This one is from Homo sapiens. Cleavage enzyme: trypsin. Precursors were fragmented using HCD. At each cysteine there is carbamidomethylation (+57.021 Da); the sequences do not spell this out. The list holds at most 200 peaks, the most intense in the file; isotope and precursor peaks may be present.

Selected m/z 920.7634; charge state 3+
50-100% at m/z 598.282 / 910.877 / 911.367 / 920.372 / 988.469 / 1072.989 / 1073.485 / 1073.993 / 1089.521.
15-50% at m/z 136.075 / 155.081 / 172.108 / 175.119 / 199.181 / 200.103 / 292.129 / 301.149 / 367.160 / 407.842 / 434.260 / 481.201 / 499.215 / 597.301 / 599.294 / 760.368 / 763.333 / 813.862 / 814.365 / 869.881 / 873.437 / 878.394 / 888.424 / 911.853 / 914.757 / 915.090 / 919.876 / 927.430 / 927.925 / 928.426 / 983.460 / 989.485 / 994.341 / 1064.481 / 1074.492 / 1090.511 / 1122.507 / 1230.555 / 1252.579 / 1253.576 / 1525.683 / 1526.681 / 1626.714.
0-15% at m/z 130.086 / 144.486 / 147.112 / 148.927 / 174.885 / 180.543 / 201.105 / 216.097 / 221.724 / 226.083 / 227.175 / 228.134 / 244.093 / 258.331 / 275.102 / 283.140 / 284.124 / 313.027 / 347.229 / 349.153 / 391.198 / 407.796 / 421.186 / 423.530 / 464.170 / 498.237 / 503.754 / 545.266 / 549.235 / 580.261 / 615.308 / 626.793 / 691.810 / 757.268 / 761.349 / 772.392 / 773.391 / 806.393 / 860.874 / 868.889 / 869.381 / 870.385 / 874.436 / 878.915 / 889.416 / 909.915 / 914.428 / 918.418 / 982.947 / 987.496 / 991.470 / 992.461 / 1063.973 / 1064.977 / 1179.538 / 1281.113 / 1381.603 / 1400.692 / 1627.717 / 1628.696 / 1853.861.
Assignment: QATTNVYQVQTGSEYTDTSNHSSLK at M+1
Chance of being right: 90%
Close rivals: none in contention
Bonds covered: 18 of 24 | Neutral mass: 2759.268 Da (M+1 peak)
Fragment matches:
147.112 y1
347.229 y3
434.260 y4
772.392 y7
873.437 y8
988.469 y9
1089.521 y10
545.266 y10(2+)
1252.579 y11
626.793 y11(2+)
1381.603 y12
1525.683 y14
763.333 y14(2+)
1626.714 y15
813.862 y15(2+)
1853.861 y17
927.430 y17(2+)
991.470 y18(2+)
1072.989 y19(2+)
1122.507 y20(2+)
1179.538 y21(2+)
200.103 b2
301.149 b3
615.308 b6
130.086 y1-NH3
868.889 y16-H2O(2+)
869.381 y16-NH3(2+)
918.418 y17-H2O(2+)
982.947 y18-NH3(2+)
1063.973 y19-H2O(2+)
1064.481 y19-NH3(2+)
283.140 b3-H2O
284.124 b3-NH3
498.237 b5-H2O
499.215 b5-NH3
597.301 b6-H2O
598.282 b6-NH3
760.368 b7-H2O
761.349 b7-NH3
888.424 b8-H2O
889.416 b8-NH3
987.496 b9-H2O
172.108 a2
914.428 prec-H2O(3+)
914.757 prec-NH3(3+)
216.097 int(TN)
228.134 int(QV)
292.129 int(YQ)
391.198 int(VYQ)
136.075 Y immonium
201.105 b2+i
773.391 y7+i
814.365 y15(2+)+i
869.881 y16-NH3(2+)+i
870.385 y16-NH3(2+)+2i
874.436 y8+i
915.090 prec-NH3(3+)+i
927.925 y17(2+)+i
928.426 y17(2+)+2i
1064.977 y19-NH3(2+)+i
1073.485 y19(2+)+i
1073.993 y19(2+)+2i
1074.492 y19(2+)+3i
1253.576 y11+i
1526.681 y14+i
1627.717 y15+i